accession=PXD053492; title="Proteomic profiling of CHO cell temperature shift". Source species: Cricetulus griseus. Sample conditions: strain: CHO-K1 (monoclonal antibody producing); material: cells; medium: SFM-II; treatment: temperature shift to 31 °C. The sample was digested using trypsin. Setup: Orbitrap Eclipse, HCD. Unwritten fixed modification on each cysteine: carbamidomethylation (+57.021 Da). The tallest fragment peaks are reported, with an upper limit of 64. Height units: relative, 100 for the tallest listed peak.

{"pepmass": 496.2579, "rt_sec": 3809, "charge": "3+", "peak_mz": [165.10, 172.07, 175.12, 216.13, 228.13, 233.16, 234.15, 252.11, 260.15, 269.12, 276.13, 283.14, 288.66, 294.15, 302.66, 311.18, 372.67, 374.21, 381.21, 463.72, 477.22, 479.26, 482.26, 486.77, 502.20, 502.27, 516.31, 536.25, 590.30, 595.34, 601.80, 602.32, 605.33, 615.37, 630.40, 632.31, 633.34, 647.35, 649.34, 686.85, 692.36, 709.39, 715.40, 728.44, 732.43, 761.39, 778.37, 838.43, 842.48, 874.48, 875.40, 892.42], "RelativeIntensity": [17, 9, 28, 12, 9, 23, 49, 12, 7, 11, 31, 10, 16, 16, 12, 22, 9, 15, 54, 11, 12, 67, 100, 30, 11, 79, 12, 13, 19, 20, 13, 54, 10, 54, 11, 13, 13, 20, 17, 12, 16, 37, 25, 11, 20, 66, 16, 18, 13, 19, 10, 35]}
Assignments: 234.15 -> y(2), 381.21 -> y(3), 482.26 -> y(4), 595.34 -> y(5), 709.39 -> y(6), 838.43 -> y(7), 601.80 -> y(10) 2+, 686.85 -> y(12) 2+, 172.07 -> b(2), 536.25 -> b(5), 649.34 -> b(6), 778.37 -> b(7), 892.42 -> b(8), 216.13 -> y(2)-H2O, 692.36 -> y(6)-NH3, 632.31 -> b(6)-NH3, 875.40 -> b(8)-NH3
Possible identities:
1. NGIHNLENITFSK	99%
Modified residues: none
Molecular formula: C65H103N19O21
Precursor mass error: -3.8 ppm
Matched intensity: 36%
Precursor neutral mass: 1485.752 Da
Apparently also in the isolation window: HEVLPANLIQAQR, charge 3, m/z 496.94; its peaks: 175.12 -> y(1), 374.21 -> y(3), 479.26 -> b(4), 502.27 -> y(4), 647.35 -> b(6), 728.44 -> y(6), 761.39 -> b(7), 842.48 -> y(7), 874.48 -> b(8)